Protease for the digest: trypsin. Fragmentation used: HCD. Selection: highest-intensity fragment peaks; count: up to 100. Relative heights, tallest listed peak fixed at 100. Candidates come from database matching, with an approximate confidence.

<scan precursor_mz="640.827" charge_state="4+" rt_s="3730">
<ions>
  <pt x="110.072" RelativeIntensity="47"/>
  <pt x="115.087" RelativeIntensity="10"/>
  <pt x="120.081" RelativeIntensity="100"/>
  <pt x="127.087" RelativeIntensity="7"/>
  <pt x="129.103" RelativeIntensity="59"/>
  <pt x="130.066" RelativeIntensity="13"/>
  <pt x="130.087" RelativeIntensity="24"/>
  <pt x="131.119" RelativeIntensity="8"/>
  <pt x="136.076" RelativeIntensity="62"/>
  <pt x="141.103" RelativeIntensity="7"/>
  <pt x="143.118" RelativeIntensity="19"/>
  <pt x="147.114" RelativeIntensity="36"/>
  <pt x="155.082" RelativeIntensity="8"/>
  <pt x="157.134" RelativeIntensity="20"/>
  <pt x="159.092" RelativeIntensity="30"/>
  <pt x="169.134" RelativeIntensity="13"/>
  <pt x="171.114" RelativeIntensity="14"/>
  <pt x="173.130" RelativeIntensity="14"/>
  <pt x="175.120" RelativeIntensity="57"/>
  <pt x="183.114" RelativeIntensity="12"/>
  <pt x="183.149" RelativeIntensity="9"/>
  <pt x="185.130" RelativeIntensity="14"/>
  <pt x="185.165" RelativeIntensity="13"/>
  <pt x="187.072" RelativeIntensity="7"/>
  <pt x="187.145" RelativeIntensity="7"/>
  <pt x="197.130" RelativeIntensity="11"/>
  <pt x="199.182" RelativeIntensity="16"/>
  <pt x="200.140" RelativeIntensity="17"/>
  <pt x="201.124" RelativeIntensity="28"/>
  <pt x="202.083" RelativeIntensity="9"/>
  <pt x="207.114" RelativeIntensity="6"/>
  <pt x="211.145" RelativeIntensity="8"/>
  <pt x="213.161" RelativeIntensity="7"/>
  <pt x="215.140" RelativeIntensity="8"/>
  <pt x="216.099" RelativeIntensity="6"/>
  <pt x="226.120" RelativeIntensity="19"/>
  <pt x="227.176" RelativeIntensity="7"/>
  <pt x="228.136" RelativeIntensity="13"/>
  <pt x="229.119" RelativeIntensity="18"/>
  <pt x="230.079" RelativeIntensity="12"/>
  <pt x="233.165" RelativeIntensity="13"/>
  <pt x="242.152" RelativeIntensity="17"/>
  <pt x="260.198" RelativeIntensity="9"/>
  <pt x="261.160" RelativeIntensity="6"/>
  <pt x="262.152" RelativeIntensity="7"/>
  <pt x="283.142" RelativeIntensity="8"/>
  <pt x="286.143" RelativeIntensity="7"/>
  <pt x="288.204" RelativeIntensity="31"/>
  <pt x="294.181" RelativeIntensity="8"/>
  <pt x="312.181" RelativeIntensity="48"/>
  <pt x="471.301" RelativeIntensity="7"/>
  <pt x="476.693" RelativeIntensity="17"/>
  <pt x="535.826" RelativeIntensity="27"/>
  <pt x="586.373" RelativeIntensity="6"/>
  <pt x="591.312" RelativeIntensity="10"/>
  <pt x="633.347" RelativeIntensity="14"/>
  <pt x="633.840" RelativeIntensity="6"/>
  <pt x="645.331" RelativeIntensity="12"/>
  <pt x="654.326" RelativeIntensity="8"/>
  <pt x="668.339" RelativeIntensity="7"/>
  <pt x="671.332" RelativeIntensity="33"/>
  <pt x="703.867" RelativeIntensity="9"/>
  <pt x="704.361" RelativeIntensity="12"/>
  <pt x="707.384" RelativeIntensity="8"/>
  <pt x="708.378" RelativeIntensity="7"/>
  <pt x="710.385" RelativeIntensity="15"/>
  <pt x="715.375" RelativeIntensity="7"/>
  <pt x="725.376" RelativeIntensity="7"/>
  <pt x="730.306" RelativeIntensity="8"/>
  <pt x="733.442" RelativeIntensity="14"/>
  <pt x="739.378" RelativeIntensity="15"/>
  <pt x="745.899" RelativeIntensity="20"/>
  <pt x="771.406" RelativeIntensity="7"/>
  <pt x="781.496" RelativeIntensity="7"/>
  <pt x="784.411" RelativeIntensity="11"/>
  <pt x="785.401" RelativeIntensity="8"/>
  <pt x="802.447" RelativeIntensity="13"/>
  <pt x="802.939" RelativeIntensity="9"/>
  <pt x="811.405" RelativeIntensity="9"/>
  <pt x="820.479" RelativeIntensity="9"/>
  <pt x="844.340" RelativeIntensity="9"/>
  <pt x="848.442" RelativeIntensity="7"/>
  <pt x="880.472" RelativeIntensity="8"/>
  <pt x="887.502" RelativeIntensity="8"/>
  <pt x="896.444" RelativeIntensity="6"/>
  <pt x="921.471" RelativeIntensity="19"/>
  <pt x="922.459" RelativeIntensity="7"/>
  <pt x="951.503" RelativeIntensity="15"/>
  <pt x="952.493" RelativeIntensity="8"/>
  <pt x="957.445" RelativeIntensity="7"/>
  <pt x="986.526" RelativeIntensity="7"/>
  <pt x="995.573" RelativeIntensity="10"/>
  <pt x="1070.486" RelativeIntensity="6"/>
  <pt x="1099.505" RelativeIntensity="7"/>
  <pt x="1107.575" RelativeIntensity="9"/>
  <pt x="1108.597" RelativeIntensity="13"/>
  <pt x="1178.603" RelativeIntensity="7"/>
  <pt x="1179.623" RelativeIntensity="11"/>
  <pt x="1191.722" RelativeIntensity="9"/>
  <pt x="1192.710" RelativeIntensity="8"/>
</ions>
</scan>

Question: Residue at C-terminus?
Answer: Arginine (R)

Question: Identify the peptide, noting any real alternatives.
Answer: NDGESNLNIIAIQASVHLPFDHR (0.99)

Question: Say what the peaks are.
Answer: 110.072 (imm. H) | 120.081 (imm. F) | 175.120 (y1) | 202.083 (a2) | 230.079 (b2) | 312.181 (y2) | 645.331 (y11-NH3++) | 671.332 (y5) | 710.385 (y12++) | 730.306 (b7) | 745.899 (y13++) | 784.411 (y6) | 802.447 (y14++) | 844.340 (b8) | 921.471 (y7) | 957.445 (b9) | 1107.575 (y9) | 1178.603 (y10)

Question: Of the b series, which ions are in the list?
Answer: b2, b7, b8 and b9.

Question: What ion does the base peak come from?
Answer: m/z 120.081, ion imm. F, the immonium ion of phenylalanine.